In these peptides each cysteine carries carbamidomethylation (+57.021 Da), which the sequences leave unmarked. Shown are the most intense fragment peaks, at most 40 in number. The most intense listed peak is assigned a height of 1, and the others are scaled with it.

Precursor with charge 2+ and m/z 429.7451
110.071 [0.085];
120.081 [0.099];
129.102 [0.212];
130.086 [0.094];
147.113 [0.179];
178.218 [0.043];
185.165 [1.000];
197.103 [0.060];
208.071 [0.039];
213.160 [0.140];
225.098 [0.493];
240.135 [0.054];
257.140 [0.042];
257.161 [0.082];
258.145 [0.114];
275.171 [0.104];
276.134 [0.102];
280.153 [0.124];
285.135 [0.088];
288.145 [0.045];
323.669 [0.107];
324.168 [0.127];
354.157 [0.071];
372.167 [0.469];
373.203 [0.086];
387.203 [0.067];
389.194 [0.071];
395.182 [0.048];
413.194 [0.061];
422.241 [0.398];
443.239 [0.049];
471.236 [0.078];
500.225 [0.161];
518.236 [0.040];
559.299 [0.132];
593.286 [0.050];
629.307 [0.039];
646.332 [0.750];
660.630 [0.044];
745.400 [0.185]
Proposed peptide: LVSHFQK
Match confidence: secure
Calculated mass: 857.4759 Da; Precursor mass error: -0.3 ppm; Backbone bonds with an ion: 6 of 6; From protein: YD repeat protein (Fjoh_0606, A5FMC0); Residues: 1776-1782; Species: Flavobacterium johnsoniae; Precursor neutral mass: 857.476 Da; Order not fixed by the main ion series: none
Peak labels:
110.071: Imm-H
120.081: Imm-F
129.102: y1-H2O
130.086: y1-NH3
147.113: y1
185.165: a2
197.103: SH-CO internal
213.160: b2
225.098: SH internal
257.140: HF-CO internal
257.161: y2-H2O
258.145: y2-NH3
275.171: y2
276.134: FQ internal
280.153: y4 2+
285.135: HF internal
323.669: y5 2+
324.168: VSH internal
354.157: SHF-H2O internal
372.167: SHF internal
373.203: y6 2+
413.194: HFQ internal
422.241: y3
471.236: VSHF internal
500.225: SHFQ internal
559.299: y4
629.307: y5-NH3
646.332: y5
745.400: y6

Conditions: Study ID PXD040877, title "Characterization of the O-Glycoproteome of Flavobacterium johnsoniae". Sample source (organism): Flavobacterium johnsoniae UW101. Experimental condition: strain: UW101; extract: SDS-PAGE gel bands, trypsin digest. Digestion enzyme: trypsin. Instrument = Orbitrap Fusion Lumos.